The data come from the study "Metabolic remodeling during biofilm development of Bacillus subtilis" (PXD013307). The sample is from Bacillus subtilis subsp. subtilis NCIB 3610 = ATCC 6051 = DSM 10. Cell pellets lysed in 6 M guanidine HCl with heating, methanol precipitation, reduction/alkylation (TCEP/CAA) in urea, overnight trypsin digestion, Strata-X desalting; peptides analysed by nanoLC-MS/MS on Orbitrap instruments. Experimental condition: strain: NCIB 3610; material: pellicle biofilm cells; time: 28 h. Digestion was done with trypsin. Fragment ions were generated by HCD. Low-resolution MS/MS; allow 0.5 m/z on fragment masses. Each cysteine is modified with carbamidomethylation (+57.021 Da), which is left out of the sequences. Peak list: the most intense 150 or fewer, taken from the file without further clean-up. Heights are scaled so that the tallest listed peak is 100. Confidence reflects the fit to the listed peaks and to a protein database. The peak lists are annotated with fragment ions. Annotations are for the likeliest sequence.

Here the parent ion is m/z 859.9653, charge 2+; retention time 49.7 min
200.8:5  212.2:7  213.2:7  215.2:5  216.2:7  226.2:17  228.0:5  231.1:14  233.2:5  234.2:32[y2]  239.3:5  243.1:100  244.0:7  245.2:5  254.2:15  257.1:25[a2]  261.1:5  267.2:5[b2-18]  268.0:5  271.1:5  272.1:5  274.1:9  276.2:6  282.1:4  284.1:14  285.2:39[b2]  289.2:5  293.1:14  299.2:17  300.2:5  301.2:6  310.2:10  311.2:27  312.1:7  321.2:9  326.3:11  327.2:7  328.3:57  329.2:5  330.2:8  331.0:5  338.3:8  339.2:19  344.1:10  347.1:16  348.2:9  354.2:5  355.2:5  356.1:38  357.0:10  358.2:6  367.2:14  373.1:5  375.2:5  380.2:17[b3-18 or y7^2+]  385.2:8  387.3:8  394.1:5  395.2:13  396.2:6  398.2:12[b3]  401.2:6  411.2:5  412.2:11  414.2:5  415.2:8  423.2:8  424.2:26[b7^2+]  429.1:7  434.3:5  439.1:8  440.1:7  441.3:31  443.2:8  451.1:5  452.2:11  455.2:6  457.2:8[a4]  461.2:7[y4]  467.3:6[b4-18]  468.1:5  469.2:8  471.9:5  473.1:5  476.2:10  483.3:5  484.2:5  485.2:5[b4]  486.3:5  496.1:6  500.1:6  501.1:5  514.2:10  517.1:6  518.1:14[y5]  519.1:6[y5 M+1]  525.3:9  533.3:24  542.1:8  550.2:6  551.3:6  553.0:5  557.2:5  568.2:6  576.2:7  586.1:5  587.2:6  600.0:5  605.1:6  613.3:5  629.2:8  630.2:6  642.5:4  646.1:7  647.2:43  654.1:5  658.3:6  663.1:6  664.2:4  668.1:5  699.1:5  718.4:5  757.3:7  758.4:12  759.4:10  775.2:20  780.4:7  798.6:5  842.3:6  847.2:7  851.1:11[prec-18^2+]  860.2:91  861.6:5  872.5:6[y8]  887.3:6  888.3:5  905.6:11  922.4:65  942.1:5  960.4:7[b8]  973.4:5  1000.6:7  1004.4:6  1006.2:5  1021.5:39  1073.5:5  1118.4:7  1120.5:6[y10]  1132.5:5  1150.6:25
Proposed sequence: HFISNFTLLQGLNSK
ID confidence: 99%
Lower-ranked matches: none in contention
Modifications: none
Molecular formula: C79H123N21O22
Theoretical neutral mass: 1717.9152 Da
Mass error: +0.5 ppm
Backbone bonds with an ion: 9 of 14
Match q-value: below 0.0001